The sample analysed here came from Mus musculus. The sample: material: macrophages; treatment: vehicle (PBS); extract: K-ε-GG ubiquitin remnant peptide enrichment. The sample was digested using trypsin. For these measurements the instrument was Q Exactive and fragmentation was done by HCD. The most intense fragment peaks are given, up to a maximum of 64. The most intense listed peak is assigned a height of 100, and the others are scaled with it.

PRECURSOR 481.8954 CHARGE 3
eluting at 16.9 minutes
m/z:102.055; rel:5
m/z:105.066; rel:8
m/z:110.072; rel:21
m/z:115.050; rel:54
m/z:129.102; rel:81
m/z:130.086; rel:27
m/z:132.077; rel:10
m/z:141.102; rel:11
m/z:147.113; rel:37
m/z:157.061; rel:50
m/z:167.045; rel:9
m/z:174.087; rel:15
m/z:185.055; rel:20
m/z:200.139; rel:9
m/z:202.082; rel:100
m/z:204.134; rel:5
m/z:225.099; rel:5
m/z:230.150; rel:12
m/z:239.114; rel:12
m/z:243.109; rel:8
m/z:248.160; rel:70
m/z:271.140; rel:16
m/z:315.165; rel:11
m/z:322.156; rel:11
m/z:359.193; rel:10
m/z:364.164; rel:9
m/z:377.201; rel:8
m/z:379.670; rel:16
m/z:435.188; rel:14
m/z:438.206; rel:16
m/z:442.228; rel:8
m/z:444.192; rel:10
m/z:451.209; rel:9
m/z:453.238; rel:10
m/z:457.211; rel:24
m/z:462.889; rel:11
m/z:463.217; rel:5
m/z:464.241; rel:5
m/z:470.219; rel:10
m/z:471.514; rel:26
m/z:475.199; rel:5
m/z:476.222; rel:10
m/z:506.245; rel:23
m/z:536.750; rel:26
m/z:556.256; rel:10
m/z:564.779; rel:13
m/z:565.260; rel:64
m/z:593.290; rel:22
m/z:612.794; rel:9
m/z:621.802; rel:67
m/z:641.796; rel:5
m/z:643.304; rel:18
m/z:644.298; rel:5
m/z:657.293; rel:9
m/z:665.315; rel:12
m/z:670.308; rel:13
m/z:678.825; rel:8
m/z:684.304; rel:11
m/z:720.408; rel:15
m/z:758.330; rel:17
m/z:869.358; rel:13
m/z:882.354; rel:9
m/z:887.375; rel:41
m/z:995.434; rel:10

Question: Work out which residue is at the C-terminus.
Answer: It is lysine (K).

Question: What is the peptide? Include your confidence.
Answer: SNLK(gg)EDHEETK
P(correct): 99%
Alternatives: none in contention

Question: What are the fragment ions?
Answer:
147.113: y1
248.160: y2
377.201: y3
506.245: y4
643.304: y5
322.156: y5²⁺
758.330: y6
379.670: y6²⁺
887.375: y7
444.192: y7²⁺
565.260: y8²⁺
621.802: y9²⁺
678.825: y10²⁺
202.082: b2
315.165: b3
129.102: y1-H2O
130.086: y1-NH3
230.150: y2-H2O
359.193: y3-H2O
869.358: y7-H2O
435.188: y7-H2O²⁺
556.256: y8-H2O²⁺
612.794: y9-H2O²⁺
670.308: y10-NH3²⁺
185.055: b2-NH3
174.087: a2
476.222: precursor-NH3³⁺
102.055: imm E
110.072: imm H